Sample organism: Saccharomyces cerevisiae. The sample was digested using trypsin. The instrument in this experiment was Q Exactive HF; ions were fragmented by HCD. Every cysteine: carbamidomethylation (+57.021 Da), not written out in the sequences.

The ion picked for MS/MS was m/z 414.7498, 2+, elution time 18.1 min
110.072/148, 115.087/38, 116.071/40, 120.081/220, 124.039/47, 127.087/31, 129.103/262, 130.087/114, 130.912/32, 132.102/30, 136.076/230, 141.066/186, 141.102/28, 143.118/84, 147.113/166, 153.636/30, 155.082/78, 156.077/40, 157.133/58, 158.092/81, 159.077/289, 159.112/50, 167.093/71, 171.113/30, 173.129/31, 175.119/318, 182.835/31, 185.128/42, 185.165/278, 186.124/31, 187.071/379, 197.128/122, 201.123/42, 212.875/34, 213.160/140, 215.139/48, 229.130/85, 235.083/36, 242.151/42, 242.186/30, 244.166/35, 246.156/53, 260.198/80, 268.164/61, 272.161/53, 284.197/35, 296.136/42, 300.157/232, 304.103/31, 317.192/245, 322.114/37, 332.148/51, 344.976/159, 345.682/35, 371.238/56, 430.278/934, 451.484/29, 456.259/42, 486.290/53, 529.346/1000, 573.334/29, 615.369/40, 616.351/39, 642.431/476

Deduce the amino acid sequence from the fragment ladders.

With a charge of 2+, the precursor at m/z 414.7498 amounts to 827.485 Da as a neutral molecule.

y series, read from the C-terminus, beginning at water plus a proton (19.018):
y1 175.119: +156.101 = R
y2 246.156: +71.037 = A
y3 317.192: +71.036 = A
y4 430.278: +113.086 = L/I
y5 529.346: +99.068 = V
y6 642.431: +113.085 = L/I
Mass difference, last y ion to MH+: 186.06 = possibly W, or A + D, or E + G

b ladder (N-terminus first), start = proton (1.007):
b? 187.071: +186.064 = possibly W, or A + D, or E + G
b? 300.157: +113.086 = L/I

Sequence with mass gaps: (186.064 Da)LVLAAR. Leu and Ile weigh the same, so both are written L.

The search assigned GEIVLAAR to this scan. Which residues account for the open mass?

- GE: calculated 186.064, observed 186.064
Calculated mass 827.487 Da; observed 827.485 Da.

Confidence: 0.99
Ions assigned: 175.119 = y1 +R; 246.156 = y2 +A; 317.192 = y3 +A; 430.278 = y4 +L; 529.346 = y5 +V; 642.431 = y6 +I; 187.071 = b2 +GE; 300.157 = b3 +I; 158.092 = y1-NH3; 229.130 = y2-NH3; 159.077 = a2; 272.161 = a3; 157.133 = int(LA-CO); 185.128 = int(LA); 185.165 = int(IV-CO); 213.160 = int(IV); 284.197 = int(VLA)